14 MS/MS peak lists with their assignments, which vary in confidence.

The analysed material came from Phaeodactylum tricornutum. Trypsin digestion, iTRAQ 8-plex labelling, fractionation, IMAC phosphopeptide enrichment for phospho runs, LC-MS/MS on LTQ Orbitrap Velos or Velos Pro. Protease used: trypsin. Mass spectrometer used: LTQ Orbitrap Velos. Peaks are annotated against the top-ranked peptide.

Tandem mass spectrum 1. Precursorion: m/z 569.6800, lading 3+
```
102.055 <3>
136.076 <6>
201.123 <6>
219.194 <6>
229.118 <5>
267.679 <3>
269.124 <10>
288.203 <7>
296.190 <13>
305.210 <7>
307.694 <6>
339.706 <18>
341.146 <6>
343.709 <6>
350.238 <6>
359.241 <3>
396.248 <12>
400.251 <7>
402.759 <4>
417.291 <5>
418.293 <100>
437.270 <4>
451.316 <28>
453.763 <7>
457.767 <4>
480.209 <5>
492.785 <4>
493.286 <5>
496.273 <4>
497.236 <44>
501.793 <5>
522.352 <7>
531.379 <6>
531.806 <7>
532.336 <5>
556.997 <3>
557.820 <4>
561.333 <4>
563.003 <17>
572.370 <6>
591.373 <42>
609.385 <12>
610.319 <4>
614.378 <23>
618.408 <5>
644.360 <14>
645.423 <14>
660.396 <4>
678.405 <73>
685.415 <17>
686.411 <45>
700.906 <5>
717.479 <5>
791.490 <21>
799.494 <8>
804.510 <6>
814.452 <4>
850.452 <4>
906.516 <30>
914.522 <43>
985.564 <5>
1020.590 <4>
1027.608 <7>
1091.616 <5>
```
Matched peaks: y1 +K(+304.21) = 451.316, y2 +A = 522.352, y3 +S = 609.385, y7^2 = 531.806, b2 +(+304.21)-NL = 532.336, b3 +L = 645.423, b6 +PNE = 985.564, y3-18 = 591.373, y3-18^2 = 296.190, immonium E = 102.055, tag ion = 305.210
Suggested sequence: (+304.21)-NLLPNELSAK(+304.21), likely

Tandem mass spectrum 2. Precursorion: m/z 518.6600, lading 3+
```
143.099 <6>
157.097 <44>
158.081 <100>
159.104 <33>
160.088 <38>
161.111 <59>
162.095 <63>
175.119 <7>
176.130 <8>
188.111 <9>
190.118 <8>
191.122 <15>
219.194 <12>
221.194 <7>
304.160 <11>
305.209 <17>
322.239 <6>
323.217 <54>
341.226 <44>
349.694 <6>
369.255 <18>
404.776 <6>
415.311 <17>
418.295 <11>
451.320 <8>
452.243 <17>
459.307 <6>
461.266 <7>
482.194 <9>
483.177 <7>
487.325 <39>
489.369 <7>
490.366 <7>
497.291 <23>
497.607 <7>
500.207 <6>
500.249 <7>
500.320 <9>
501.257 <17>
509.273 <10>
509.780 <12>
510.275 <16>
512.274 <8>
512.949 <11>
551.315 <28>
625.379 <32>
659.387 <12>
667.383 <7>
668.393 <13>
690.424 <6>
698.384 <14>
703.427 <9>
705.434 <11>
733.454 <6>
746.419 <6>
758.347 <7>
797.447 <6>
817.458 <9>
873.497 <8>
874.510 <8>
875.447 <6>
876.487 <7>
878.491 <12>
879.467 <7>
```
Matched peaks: no ion series assigned
Suggested sequence: not identified

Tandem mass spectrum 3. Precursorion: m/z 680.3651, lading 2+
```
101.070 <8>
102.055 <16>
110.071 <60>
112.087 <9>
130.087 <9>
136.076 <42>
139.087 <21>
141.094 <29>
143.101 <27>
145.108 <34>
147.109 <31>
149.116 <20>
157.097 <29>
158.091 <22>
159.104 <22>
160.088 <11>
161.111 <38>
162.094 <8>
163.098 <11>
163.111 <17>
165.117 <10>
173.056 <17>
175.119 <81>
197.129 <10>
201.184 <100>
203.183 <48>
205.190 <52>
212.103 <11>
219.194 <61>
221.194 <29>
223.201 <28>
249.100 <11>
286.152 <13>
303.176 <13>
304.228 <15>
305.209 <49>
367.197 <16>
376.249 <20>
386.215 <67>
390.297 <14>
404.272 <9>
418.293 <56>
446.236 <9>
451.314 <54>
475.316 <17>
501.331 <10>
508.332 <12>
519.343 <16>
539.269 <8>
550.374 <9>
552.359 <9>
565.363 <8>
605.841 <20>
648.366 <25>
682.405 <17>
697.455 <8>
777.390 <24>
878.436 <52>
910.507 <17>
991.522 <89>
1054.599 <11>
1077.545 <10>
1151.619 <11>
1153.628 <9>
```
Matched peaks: y1 +R = 175.119, y2 +Q = 303.176, b1 +(+304.21)-L = 418.293, b2 +T = 519.343, b3 +Y = 682.405, b5 +LD = 910.507, y1-17 = 158.091, y2-17 = 286.152, y3-64 = 386.215, y6-64 = 777.390, y7-64 = 878.436, b2-18 = 501.331, a1 = 390.297, prec-64^2 = 648.366, immonium Q = 101.070, immonium R-17 = 112.087, immonium Y = 136.076, tag ion = 305.209
Suggested sequence: (+304.21)-LTYLDM(+15.99)QR, likely

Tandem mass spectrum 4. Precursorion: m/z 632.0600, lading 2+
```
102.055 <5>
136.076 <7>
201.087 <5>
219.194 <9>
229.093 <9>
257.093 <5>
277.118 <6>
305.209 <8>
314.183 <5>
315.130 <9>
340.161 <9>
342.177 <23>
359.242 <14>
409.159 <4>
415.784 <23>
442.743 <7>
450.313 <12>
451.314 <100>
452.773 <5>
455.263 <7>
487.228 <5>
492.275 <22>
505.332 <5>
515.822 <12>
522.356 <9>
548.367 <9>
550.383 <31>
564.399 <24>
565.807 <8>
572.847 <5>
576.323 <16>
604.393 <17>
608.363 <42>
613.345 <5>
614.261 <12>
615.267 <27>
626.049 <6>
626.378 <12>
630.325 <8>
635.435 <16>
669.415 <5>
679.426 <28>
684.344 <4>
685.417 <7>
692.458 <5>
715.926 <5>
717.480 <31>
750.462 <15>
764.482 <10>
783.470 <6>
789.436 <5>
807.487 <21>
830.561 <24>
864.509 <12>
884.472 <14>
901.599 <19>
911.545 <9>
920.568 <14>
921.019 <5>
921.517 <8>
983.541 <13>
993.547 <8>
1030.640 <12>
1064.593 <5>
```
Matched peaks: no ion series assigned
Suggested sequence: none found

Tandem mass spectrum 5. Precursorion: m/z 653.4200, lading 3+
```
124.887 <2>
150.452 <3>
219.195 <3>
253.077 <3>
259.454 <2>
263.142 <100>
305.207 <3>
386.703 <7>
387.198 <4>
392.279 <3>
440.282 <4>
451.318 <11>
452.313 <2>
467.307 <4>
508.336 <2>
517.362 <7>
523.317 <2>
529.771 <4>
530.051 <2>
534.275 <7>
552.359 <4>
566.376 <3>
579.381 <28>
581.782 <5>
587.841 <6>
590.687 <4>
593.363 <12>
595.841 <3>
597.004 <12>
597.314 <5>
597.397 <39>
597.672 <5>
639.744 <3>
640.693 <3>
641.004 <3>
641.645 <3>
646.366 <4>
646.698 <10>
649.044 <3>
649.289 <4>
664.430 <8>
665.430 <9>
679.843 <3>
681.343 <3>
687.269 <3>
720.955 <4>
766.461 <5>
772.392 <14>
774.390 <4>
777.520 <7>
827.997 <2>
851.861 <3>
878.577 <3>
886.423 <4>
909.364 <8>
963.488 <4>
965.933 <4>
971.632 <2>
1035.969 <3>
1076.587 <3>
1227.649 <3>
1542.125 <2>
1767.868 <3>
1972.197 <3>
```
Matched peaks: no ion series assigned
Suggested sequence: no peptide assigned

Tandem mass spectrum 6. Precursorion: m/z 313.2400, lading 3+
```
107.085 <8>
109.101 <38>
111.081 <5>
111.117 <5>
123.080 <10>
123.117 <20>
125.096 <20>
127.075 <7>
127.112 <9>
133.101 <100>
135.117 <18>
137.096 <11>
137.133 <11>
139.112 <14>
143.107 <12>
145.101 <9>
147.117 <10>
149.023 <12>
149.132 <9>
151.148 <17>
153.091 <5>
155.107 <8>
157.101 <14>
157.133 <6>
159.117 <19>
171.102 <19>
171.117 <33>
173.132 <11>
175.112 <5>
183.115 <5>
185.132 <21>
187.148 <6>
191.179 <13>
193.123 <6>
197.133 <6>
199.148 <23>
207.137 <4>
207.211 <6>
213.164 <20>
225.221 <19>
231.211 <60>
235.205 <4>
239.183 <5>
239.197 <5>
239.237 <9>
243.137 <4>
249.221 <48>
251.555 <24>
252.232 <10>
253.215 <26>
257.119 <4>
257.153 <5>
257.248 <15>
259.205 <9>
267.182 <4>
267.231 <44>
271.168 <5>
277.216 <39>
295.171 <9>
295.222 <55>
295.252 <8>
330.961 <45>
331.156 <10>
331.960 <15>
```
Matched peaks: no ion series assigned
Suggested sequence: no reliable match

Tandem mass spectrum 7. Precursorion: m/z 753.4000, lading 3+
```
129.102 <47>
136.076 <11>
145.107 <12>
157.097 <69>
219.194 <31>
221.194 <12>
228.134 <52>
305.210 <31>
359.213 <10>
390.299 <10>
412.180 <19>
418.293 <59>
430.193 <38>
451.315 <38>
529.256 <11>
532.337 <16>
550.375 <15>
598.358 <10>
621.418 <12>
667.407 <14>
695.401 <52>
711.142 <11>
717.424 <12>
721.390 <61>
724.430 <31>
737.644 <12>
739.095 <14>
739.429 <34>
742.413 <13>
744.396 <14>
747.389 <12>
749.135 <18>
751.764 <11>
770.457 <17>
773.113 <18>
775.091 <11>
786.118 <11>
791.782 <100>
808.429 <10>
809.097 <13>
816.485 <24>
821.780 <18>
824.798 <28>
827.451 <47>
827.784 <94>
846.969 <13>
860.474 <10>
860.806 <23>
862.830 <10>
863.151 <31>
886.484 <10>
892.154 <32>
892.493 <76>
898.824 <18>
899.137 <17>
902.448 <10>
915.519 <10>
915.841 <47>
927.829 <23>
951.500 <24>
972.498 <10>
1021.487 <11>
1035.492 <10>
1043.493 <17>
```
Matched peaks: no ion series assigned
Suggested sequence: no reliable match

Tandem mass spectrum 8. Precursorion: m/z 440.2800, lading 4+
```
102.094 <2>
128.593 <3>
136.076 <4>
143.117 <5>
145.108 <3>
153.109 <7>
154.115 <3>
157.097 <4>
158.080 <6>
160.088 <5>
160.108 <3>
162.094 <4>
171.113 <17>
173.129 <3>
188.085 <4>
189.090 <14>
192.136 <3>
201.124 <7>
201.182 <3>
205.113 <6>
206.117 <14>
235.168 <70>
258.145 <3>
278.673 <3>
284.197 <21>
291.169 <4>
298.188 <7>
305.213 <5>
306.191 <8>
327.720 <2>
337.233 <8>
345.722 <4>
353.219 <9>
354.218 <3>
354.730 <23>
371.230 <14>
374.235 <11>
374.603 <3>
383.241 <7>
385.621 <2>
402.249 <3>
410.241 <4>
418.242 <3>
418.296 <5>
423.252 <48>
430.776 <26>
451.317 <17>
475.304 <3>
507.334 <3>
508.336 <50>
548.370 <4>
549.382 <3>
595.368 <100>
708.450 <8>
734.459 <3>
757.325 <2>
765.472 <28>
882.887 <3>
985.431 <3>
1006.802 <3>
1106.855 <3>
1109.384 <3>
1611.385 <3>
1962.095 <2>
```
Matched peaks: no ion series assigned
Suggested sequence: unknown

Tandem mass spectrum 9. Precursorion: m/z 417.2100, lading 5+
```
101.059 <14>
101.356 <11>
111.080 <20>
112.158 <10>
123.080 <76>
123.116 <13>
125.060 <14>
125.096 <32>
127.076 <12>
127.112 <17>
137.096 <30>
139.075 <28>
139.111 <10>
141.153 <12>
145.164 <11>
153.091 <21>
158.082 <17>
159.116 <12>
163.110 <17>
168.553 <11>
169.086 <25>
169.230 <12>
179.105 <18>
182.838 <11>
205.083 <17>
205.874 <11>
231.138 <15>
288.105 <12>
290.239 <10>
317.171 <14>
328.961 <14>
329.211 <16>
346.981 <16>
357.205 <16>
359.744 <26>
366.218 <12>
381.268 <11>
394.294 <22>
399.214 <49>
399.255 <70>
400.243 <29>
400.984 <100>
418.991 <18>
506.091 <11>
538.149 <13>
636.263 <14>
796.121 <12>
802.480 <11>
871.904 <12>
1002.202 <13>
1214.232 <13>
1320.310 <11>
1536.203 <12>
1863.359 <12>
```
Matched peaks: no ion series assigned
Suggested sequence: unknown

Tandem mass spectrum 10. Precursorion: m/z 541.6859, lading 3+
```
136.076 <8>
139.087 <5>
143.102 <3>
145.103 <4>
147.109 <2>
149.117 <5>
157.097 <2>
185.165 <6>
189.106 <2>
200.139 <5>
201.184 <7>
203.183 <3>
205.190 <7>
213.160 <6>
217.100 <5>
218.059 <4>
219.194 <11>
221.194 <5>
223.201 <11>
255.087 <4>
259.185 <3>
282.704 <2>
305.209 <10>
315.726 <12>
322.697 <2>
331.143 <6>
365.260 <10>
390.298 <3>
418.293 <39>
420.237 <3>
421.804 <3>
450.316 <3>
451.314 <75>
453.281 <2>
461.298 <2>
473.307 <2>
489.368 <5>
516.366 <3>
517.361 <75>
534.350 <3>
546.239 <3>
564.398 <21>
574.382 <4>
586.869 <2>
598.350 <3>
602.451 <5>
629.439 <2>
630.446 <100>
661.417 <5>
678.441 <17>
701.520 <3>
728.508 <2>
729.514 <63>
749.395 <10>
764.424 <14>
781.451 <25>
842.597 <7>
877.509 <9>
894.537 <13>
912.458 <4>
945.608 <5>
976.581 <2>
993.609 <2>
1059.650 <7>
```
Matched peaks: no ion series assigned
Suggested sequence: no peptide assigned

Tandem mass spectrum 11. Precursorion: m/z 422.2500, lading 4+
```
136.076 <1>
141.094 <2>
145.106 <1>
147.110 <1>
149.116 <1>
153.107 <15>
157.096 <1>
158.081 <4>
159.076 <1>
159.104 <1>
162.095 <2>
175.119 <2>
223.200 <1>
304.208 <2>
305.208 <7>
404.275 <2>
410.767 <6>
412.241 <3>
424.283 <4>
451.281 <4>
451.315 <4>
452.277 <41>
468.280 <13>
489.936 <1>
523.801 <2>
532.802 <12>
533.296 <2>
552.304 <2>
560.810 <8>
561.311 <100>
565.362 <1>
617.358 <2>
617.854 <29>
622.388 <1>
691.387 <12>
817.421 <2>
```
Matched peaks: y1 +R = 175.119, y2^2 +K(+304.21) = 304.208, y4^2 +NV = 410.767, y5^2 +D = 468.280, y6^2 +E = 532.802, y7^2 +G = 561.311, y8^2 +L = 617.854, y8^3 = 412.241, b1 +(+304.21)-F = 452.277, b2 +L = 565.362, b3 +G = 622.388, y6-18^2 = 523.801, y7-18^2 = 552.304, a1 = 424.283
Suggested sequence: (+304.21)-FLGEDNVK(+304.21)R, probable

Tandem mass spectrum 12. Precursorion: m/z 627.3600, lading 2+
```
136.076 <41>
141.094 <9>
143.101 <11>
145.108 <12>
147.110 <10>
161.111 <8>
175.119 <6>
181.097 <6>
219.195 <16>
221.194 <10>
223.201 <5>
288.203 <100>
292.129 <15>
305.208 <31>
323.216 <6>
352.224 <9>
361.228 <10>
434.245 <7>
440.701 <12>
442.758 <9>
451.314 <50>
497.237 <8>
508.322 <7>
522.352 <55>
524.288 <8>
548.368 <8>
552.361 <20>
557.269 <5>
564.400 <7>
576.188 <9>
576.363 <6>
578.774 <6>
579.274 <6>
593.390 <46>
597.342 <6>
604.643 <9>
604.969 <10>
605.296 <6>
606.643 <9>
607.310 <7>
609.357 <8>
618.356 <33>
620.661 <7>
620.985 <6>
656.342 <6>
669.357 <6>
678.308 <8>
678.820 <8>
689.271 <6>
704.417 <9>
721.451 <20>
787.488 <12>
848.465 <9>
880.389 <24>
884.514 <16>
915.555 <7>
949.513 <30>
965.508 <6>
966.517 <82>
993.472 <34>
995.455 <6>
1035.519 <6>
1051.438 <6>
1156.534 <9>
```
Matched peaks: y1 +R = 175.119, y2 +I = 288.203, y5 +GFD = 607.310, y8 +AVA = 848.465, b3 +(+304.21)-TAV = 576.363, b5 +AG = 704.417, b7 +FD = 966.517, a3 = 548.368, prec-18^2 = 618.356
Suggested sequence: (+304.21)-TAVAGFDIR, likely

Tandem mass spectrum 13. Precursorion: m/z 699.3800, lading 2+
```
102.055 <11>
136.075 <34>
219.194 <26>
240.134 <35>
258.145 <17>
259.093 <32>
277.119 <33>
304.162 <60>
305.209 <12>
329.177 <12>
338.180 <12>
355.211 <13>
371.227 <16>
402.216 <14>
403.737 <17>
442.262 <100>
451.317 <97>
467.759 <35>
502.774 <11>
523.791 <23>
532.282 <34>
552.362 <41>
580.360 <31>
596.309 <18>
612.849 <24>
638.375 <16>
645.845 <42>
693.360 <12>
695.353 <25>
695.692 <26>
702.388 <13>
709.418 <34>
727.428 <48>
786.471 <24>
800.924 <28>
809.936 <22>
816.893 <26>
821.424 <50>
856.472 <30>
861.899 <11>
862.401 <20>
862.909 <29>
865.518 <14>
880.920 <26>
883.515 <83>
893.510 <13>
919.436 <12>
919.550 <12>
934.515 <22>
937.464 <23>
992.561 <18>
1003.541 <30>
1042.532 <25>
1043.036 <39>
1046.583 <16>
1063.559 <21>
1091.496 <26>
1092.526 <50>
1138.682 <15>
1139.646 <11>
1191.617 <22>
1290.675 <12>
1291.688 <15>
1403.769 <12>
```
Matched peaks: no ion series assigned
Suggested sequence: no peptide assigned

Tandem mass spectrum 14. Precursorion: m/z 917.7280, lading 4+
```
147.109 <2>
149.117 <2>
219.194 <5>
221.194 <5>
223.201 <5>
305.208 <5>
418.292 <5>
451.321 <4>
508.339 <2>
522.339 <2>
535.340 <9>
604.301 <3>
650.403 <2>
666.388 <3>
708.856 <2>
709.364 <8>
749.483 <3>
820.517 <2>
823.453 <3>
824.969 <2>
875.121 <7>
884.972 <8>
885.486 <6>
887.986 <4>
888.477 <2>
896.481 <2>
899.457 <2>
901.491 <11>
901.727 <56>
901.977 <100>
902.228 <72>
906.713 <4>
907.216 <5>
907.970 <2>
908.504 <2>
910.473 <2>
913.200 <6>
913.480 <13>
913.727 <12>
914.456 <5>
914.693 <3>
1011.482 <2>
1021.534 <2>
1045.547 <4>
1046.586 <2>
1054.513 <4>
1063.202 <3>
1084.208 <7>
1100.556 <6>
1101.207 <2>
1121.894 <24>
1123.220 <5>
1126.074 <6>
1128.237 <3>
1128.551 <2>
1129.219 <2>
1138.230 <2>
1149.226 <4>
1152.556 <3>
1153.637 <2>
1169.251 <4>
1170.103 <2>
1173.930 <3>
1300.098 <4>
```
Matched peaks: y1 +K(+304.21) = 451.321, y2 +G = 508.339, y4^2 +K(+304.21)E = 535.340, y6^2 +FD = 666.388, y9^2 +TSE = 824.969, y15^2 = 1126.074, y18^3 +TRD = 875.121, y23^3 = 1084.208, b1 +(+304.21)-L = 418.292, b6 = 1045.547, b9^2 +TRD = 709.364, b20^2 = 1300.098, b13-17^2 = 884.972, prec-64^4 = 901.727, prec-17^4 = 913.480, prec-64^4 13C = 901.977, prec-64^4 13C2 = 902.228, prec-17^4 13C = 913.727
Suggested sequence: (+304.21)-LTSYFETRDPSALSM(+15.99)TSEFDK(+304.21)EGK(+304.21), likely